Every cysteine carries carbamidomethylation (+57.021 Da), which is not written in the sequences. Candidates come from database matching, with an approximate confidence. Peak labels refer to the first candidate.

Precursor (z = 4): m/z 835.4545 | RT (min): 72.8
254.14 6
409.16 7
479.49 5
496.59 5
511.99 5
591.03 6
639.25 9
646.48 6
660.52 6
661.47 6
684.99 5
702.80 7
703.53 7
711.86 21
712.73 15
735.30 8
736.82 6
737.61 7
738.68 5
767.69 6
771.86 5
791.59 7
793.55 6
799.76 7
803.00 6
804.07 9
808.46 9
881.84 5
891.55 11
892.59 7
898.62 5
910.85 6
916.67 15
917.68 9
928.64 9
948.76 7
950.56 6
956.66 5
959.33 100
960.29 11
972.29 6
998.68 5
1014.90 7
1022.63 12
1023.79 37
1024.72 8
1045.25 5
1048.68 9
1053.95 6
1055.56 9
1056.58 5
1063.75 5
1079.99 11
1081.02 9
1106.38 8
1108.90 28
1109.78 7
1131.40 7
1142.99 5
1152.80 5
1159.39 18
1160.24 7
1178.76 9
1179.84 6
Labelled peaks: 928.64 y8 | 959.33 y17(2+) | 1023.79 y18(2+) +E | 1079.99 y19(2+) +L | 1108.90 y20(2+) +G | 1159.39 y21(2+) +T | 737.61 b7 | 808.46 b8 +A | 1022.63 b10 +TI | 711.86 b14(2+) | 891.55 b9-H2O
Candidate peptides:
- PRPGVTEATITGLEPGTEYTIQVIALKNNQK (confidence 90%)
Formula: C147H244N40O48
Calculated monoisotopic mass: 3337.7882 Da
Mass error: +0.2 ppm
Bonds covered: 8 of 30
Precursor neutral mass: 3337.789 Da
Order taken from the database: P1-E7, T9-I10, P15-V23, I24-K31

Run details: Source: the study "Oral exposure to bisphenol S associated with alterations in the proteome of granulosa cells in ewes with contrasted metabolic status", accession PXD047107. organism=Ovis aries. The sample: strain: Ile-de-France; material: granulosa cells from preovulatory follicles; fraction: gel band 1. Cleaved with trypsin. For these measurements the instrument was LTQ Orbitrap Velos. Fragments were measured at unit resolution, so match them within 0.5 m/z.